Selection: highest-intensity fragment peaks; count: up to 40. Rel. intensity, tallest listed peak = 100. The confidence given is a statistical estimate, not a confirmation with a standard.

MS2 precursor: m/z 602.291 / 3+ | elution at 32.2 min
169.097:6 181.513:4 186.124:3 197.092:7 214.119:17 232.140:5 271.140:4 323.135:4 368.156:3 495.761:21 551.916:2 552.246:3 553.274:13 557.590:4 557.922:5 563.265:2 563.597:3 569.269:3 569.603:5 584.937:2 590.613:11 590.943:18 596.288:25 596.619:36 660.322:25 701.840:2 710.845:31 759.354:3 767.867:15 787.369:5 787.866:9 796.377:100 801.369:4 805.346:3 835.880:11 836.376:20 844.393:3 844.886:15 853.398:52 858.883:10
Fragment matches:
m/z 796.377: y14++
m/z 853.398: y15++
m/z 596.619: precursor-NH3+++
m/z 710.845: y12++
m/z 596.288: precursor-H2O+++
m/z 660.322: y11++
m/z 495.761: y8++
m/z 214.119: b2
m/z 844.886: y15-NH3++
m/z 767.867: y13++
m/z 553.274: y9++
m/z 787.866: y14-NH3++
m/z 197.092: b2-NH3
m/z 232.140: y2
m/z 787.369: b14++
m/z 569.603: y15+++ M+1
m/z 271.140: b3
m/z 186.124: a2
m/z 759.354: y13-NH3++
m/z 569.269: y15+++
m/z 844.393: y15-H2O++
m/z 368.156: b4-NH3
m/z 701.840: y12-H2O++
Shortlist:
1. VNGNTDVDTQREMLGR (prob. 0.99)
Elemental formula: C71H121N25O28S
Monoisotopic mass: 1803.8534 Da
Matched intensity: 78%
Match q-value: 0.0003
Protein: Flagellar associated protein (CHLRE_12g518050v5, A0A2K3D3W4)
Protein's organism: Chlamydomonas reinhardtii
Measured neutral mass: 1803.851 Da
Order not fixed by the main ion series: D6-V7, T9-L14, G15-R16

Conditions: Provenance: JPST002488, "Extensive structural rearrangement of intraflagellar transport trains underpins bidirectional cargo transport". The sample derives from Chlamydomonas reinhardtii. Proteins were proteolysed with trypsin. Spectrometer: Orbitrap Eclipse.